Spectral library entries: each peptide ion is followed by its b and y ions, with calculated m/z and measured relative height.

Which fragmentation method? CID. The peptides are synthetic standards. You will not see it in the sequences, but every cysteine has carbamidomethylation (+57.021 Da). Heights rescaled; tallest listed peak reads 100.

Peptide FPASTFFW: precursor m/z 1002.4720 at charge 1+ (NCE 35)
m/z 316.166: 8 <b3>; m/z 352.166: 12 <y2>
m/z 403.198: 7 <b4>; m/z 499.234: 3 <y3>
m/z 504.245: 24 <b5>; m/z 600.282: 2 <y4>
m/z 651.314: 100 <b6>; m/z 687.314: 6 <y5>
m/z 758.351: 2 <y6>; m/z 798.382: 74 <b7>
m/z 855.404: 20 <y7>

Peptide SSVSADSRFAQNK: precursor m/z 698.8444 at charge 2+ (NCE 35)
m/z 261.156: 18 <y2>; m/z 274.140: 7 <b3>
m/z 361.172: 6 <b4>; m/z 389.214: 5 <y3>
m/z 425.730: 18 <y7++>; m/z 432.209: 3 <b5>
m/z 460.251: 13 <y4>; m/z 483.244: 5 <y8++>
m/z 518.762: 9 <y9++>; m/z 547.236: 13 <b6>
m/z 562.278: 52 <y10++>; m/z 568.770: 3 <b11++>
m/z 607.320: 17 <y5>; m/z 611.812: 49 <y11++>
m/z 625.792: 3 <b12++>; m/z 634.268: 3 <b7>
m/z 655.328: 8 <y12++>; m/z 763.421: 10 <y6>
m/z 790.369: 26 <b8>; m/z 850.453: 100 <y7>
m/z 937.437: 19 <b9>; m/z 965.480: 39 <y8>
m/z 1008.474: 44 <b10>; m/z 1036.517: 21 <y9>
m/z 1123.549: 39 <y10>; m/z 1136.533: 60 <b11>
m/z 1222.617: 4 <y11>; m/z 1250.576: 23 <b12>

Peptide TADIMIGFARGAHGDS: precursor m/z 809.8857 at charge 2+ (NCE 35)
m/z 288.119: 9 <b3>; m/z 401.203: 8 <b4>
m/z 415.157: 12 <y4>; m/z 459.215: 1 <y9++>
m/z 486.194: 4 <y5>; m/z 487.726: 3 <y10++>
m/z 532.244: 13 <b5>; m/z 538.781: 2 <b10++>
m/z 543.216: 8 <y6>; m/z 544.268: 9 <y11++>
m/z 567.292: 1 <b11++>; m/z 602.811: 2 <b12++>
m/z 609.788: 11 <y12++>; m/z 645.328: 7 <b6>
m/z 666.330: 30 <y13++>; m/z 671.340: 46 <b13++>
m/z 699.317: 22 <y7>; m/z 702.349: 4 <b7>
m/z 723.843: 20 <y14++>; m/z 757.364: 78 <b15++>
m/z 759.362: 5 <y15++>; m/z 770.354: 20 <y8>
m/z 849.417: 3 <b8>; m/z 917.422: 21 <y9>
m/z 920.455: 2 <b9>; m/z 974.444: 100 <y10>
m/z 1076.556: 17 <b10>; m/z 1087.528: 41 <y11>
m/z 1133.577: 3 <b11>; m/z 1204.614: 37 <b12>
m/z 1218.568: 24 <y12>; m/z 1331.652: 1 <y13>
m/z 1446.679: 2 <y14>

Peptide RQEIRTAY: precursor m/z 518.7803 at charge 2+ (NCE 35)
m/z 182.081: 6 <y1>; m/z 253.118: 3 <y2>
m/z 285.167: 3 <b2>; m/z 342.201: 7 <b5++>
m/z 354.166: 4 <y3>; m/z 392.725: 5 <b6++>
m/z 414.210: 26 <b3>; m/z 428.243: 26 <b7++>
m/z 510.267: 100 <y4>; m/z 527.294: 3 <b4>
m/z 623.351: 24 <y5>; m/z 752.394: 4 <y6>
m/z 855.480: 2 <b7>; m/z 880.452: 7 <y7>

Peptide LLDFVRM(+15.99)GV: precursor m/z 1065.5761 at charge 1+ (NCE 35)
m/z 478.244: 1 <y4>; m/z 577.313: 3 <y5>
m/z 588.339: 3 <b5>; m/z 724.381: 100 <y6>
m/z 744.440: 31 <b6>; m/z 839.408: 10 <y7>
m/z 891.476: 6 <b7>; m/z 948.497: 4 <b8>

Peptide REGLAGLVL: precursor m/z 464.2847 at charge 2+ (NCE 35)
m/z 231.170: 13 <y2>; m/z 349.203: 11 <b7++>
m/z 398.737: 100 <b8++>; m/z 456.257: 1 <b4>
m/z 527.294: 2 <b5>; m/z 697.399: 37 <b7>
m/z 796.468: 21 <b8>

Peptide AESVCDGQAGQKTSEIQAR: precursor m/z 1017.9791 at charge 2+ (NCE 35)
m/z 374.215: 9 <y3>; m/z 387.187: 2 <b4>
m/z 487.299: 26 <y4>; m/z 547.218: 1 <b5>
m/z 559.302: 2 <y10++>; m/z 594.820: 3 <y11++>
m/z 616.341: 10 <y5>; m/z 658.849: 2 <y12++>
m/z 662.245: 15 <b6>; m/z 687.360: 42 <y13++>
m/z 703.373: 34 <y6>; m/z 719.266: 2 <b7>
m/z 744.874: 8 <y14++>; m/z 774.833: 1 <b15++>
m/z 804.421: 66 <y7>; m/z 824.889: 35 <y15++>
m/z 831.375: 1 <b16++>; m/z 847.325: 5 <b8>
m/z 874.423: 16 <y16++>; m/z 918.362: 100 <b9>
m/z 932.516: 40 <y8>; m/z 975.384: 3 <b10>
m/z 982.461: 4 <y18++>; m/z 1060.575: 15 <y9>
m/z 1103.442: 6 <b11>; m/z 1117.596: 69 <y10>
m/z 1188.633: 56 <y11>; m/z 1231.537: 5 <b12>
m/z 1316.692: 7 <y12>; m/z 1332.585: 8 <b13>
m/z 1373.713: 100 <y13>; m/z 1419.617: 3 <b14>
m/z 1488.740: 14 <y14>; m/z 1548.659: 13 <b15>
m/z 1648.771: 10 <y15>; m/z 1661.744: 5 <b16>
m/z 1789.802: 3 <b17>; m/z 1860.839: 4 <b18>

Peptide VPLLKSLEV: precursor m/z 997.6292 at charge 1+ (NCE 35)
m/z 310.213: 2 <b3>; m/z 423.297: 11 <b4>
m/z 551.392: 21 <b5>; m/z 575.340: 10 <y5>
m/z 638.424: 14 <b6>; m/z 688.424: 13 <y6>
m/z 751.508: 41 <b7>; m/z 801.508: 3 <y7>
m/z 880.550: 100 <b8>; m/z 898.561: 8 <y8>